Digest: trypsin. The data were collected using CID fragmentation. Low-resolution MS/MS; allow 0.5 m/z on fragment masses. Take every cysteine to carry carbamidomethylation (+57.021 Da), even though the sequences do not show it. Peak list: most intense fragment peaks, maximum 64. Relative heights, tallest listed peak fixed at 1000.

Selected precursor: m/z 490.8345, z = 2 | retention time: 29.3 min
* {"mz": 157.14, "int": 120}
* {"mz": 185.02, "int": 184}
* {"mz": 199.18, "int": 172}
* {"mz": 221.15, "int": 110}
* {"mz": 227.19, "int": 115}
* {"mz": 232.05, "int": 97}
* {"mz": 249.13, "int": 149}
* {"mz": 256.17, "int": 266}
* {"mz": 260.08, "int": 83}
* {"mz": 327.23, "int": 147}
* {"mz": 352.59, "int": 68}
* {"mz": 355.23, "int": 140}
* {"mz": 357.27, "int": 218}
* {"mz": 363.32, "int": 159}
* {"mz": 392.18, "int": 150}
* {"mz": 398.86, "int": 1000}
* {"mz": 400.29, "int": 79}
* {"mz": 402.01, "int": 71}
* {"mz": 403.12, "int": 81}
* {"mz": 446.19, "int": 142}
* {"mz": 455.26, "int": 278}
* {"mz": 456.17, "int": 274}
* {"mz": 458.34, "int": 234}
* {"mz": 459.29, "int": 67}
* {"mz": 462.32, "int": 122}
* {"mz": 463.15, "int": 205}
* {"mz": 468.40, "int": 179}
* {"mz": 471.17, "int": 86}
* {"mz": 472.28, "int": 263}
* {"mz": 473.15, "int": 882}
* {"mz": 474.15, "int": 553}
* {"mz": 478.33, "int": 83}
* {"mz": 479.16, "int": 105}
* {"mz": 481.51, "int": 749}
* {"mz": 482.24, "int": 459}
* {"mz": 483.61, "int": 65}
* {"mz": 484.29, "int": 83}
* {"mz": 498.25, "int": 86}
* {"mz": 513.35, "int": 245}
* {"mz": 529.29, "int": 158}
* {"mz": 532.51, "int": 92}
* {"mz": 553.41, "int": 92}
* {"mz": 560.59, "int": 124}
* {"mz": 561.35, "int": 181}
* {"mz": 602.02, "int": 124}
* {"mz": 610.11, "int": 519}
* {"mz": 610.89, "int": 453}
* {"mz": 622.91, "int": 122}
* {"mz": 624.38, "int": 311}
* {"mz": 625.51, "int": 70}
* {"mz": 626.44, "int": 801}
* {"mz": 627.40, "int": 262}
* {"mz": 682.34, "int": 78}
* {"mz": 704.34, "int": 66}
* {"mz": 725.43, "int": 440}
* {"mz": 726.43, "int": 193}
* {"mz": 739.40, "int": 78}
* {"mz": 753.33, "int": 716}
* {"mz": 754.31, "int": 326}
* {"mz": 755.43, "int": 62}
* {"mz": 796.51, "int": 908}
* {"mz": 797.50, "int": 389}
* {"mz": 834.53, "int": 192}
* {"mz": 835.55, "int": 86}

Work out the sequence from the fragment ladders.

The precursor ion at m/z 490.8345 carries charge 2+, so its neutral mass is 979.654 Da.

y series, read from the C-terminus, starting from water plus a proton (19.018):
y2 260.08: +241.06 = a gap that could be K/Q + L/I
y3 357.27: +97.19 = P
y4 513.35: +156.08 = R
y5 626.44: +113.09 = L/I
y6 725.43: +98.99 = V
y7 796.51: +71.08 = A
Step from the final y ion to the whole peptide (MH+): 184.15 = a gap that could be A + L/I, or P + S

The b ladder begins at 1.007 (a proton) and is read from the N-terminus:
b2 185.02: +184.01 = a gap that could be A + L/I, or P + S
b3 256.17: +71.15 = A
b4 355.23: +99.06 = V
b5 468.40: +113.17 = L/I
b6 624.38: +155.98 = R
b8 834.53: +210.15 = a gap that could be L/I + P
From: last b ion; to: whole peptide (MH+ - H2O); difference: 128.12 = K/Q

The complement of y 260.08 lies 112.94 from b 834.53: L/I

That gives [184.01]AVLRPL(K/Q); these steps do not settle the rest. Leu and Ile weigh the same, so both are written L.

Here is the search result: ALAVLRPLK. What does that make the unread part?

184.01 Da is AL, whose residues add up to 184.121.
Total: 979.654 Da calculated, 979.654 Da from the precursor.

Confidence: secure
Ions assigned: 157.14 = a2+, 185.02 = b2+, 256.17 = b3+, 260.08 = y2+, 327.23 = a4+, 355.23 = b4+, 357.27 = y3+, 363.32 = y6++, 398.86 = y7++, 455.26 = y8++, 468.40 = b5+, 481.51 = precursor-H2O++, 513.35 = y4+, 624.38 = b6+, 625.51 = b6+ M+1, 626.44 = y5+, 627.40 = y5+ M+1, 704.34 = b7-NH3+, 725.43 = y6+, 726.43 = y6+ M+1, 796.51 = y7+, 797.50 = y7+ M+1, 834.53 = b8+, 835.55 = b8+ M+1